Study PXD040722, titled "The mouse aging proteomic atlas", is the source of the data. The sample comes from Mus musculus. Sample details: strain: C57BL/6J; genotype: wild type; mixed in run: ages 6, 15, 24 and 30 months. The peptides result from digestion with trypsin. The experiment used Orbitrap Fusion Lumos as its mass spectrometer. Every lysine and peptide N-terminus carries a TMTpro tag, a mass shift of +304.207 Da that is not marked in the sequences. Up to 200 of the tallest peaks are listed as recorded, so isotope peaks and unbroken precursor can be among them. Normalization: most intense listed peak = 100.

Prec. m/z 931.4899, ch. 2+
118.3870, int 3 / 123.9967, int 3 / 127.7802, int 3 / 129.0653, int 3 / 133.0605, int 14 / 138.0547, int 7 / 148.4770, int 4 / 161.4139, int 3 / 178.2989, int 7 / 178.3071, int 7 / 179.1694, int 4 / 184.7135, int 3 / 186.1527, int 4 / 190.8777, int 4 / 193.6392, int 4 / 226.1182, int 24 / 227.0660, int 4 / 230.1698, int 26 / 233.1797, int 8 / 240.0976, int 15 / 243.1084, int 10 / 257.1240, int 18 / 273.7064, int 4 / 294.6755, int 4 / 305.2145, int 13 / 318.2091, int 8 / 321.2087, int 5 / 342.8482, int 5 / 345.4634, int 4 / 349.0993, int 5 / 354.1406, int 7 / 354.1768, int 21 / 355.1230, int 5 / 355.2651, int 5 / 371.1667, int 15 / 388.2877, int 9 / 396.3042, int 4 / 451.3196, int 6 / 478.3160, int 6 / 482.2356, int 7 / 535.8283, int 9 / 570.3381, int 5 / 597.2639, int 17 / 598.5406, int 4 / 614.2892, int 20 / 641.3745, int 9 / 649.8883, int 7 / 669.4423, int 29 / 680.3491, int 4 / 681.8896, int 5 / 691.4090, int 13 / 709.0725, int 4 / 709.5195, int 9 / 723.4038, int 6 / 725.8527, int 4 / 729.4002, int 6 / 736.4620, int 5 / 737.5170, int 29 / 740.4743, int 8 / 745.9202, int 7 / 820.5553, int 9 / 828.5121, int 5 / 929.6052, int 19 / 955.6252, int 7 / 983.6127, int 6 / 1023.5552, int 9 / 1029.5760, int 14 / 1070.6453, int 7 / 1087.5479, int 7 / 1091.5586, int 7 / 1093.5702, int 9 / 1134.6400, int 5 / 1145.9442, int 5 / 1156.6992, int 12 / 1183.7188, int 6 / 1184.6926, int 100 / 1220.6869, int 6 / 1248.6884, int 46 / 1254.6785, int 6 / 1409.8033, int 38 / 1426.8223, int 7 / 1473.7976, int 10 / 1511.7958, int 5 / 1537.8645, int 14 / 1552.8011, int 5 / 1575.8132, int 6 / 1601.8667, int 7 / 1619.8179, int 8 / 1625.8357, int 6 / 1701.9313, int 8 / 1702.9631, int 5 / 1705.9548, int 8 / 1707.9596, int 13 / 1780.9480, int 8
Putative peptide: KM[+15.9949]YSNPQQQN
Chance of being right: 0.99
Error: +0.2 ppm
Matched intensity: 38%
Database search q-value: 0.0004
Species: Mus musculus
Assignments: 614.2892 is y5; 737.5170 is b1; 1134.6400 is b4; 1248.6884 is b5; 1473.7976 is b7; 1601.8667 is b8; 243.1084 is y2-H2O; 371.1667 is y3-H2O; 597.2639 is y5-NH3; 820.5553 is b2-CH4SO; 983.6127 is b3-CH4SO; 1070.6453 is b4-CH4SO; 1184.6926 is b5-CH4SO; 1409.8033 is b7-CH4SO; 1537.8645 is b8-CH4SO; 709.5195 is a1; 1220.6869 is a5; 305.2145 is cleaved tag